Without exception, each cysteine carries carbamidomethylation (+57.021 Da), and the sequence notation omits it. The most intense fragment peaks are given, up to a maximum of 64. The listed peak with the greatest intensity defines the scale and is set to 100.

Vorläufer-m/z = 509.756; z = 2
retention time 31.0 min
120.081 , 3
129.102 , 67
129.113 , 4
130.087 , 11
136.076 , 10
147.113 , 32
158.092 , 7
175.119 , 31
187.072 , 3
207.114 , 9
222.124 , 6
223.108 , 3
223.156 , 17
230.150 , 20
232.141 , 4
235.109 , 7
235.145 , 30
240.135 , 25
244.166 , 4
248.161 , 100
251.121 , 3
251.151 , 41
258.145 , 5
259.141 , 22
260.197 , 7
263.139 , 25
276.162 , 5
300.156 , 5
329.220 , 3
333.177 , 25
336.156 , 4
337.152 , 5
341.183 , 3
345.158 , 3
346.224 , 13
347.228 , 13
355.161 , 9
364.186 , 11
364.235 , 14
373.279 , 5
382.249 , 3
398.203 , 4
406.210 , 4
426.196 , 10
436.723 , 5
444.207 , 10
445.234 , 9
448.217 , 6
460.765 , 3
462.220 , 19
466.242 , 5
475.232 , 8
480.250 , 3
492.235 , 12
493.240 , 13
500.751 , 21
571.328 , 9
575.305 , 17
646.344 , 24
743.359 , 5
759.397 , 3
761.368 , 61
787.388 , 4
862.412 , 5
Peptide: EKDALEGEK
Est. probability: 99%
Modified residues: none | Monoisotopic mass: 1017.4979 Da | Explained intensity: 43% | Cleavages seen: 8 of 8 | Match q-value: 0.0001 | Organism: Homo sapiens | Precursor neutral mass: 1017.497 Da
Fragment matches:
120.081 , 3 [none]
129.102 , 67 [y1-H2O]
129.113 , 4 [none]
130.087 , 11 [y1-NH3]
136.076 , 10 [none]
147.113 , 32 [y1]
158.092 , 7 [none]
175.119 , 31 [none]
187.072 , 3 [none]
207.114 , 9 [none]
222.124 , 6 [none]
223.108 , 3 [none]
223.156 , 17 [none]
230.150 , 20 [a2]
232.141 , 4 [none]
235.109 , 7 [none]
235.145 , 30 [none]
240.135 , 25 [b2-H2O]
244.166 , 4 [none]
248.161 , 100 [none]
251.121 , 3 [none]
251.151 , 41 [none]
258.145 , 5 [b2]
259.141 , 22 [none]
260.197 , 7 [none]
263.139 , 25 [none]
276.162 , 5 [none]
300.156 , 5 [int. DAL]
329.220 , 3 [none]
333.177 , 25 [y3]
336.156 , 4 [none]
337.152 , 5 [none]
341.183 , 3 [none]
345.158 , 3 [none]
346.224 , 13 [none]
347.228 , 13 [none]
355.161 , 9 [b3-H2O]
364.186 , 11 [none]
364.235 , 14 [none]
373.279 , 5 [none]
382.249 , 3 [none]
398.203 , 4 [none]
406.210 , 4 [none]
426.196 , 10 [b4-H2O]
436.723 , 5 [y8-NH3 2+]
444.207 , 10 [b4]
445.234 , 9 [y8 2+]
448.217 , 6 [none]
460.765 , 3 [none]
462.220 , 19 [y4]
466.242 , 5 [none]
475.232 , 8 [none]
480.250 , 3 [none]
492.235 , 12 [none]
493.240 , 13 [none]
500.751 , 21 [p-H2O 2+]
571.328 , 9 [none]
575.305 , 17 [y5]
646.344 , 24 [y6]
743.359 , 5 [b7]
759.397 , 3 [none]
761.368 , 61 [y7]
787.388 , 4 [none]
862.412 , 5 [none]

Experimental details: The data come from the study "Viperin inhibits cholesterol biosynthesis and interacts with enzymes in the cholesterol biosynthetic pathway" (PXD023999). The material is from Homo sapiens. Experimental condition: strain: HEK293T; material: cells; genotype: 3x-FLAG-viperin overexpression; treatment: anti-FLAG pull-down; extract: anti-FLAG immunoprecipitation. Proteins were cut into peptides with trypsin. The measurements used Orbitrap Fusion as the mass spectrometer and HCD for fragmentation.